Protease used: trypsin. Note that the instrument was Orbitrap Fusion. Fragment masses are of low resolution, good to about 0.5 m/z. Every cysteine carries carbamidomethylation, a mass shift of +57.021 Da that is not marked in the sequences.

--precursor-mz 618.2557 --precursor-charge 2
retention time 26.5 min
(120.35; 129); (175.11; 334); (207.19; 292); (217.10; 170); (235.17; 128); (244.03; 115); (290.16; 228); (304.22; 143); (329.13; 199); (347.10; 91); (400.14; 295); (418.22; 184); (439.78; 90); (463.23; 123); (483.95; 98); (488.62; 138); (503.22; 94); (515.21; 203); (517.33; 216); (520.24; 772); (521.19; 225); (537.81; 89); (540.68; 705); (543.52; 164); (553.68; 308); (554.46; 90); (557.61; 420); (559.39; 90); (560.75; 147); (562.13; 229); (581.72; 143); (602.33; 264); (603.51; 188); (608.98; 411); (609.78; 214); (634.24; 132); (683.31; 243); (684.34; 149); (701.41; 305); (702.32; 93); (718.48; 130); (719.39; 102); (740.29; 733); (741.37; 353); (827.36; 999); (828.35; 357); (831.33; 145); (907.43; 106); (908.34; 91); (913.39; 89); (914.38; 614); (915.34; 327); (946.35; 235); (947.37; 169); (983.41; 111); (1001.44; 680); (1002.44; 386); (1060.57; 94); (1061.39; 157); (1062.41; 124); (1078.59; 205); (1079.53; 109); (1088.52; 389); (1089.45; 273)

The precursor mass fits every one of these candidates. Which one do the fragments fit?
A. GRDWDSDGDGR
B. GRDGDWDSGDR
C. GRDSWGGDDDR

The answer is C. Matching the b and y ions to the spectrum gives 6 for A, 7 for B and 10 for C.

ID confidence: fairly high, 95%
Annotated peaks:
175.11	y1+
290.16	y2+
520.24	y4+
634.24	y6+
907.43	y8+
329.13	b3+
602.33	b5+
831.33	b8+
946.35	b9+
1061.39	b10+
503.22	y4-NH3+
608.98	precursor-H2O++
521.19	y4+ iso1
947.37	b9+ iso1
1062.41	b10+ iso1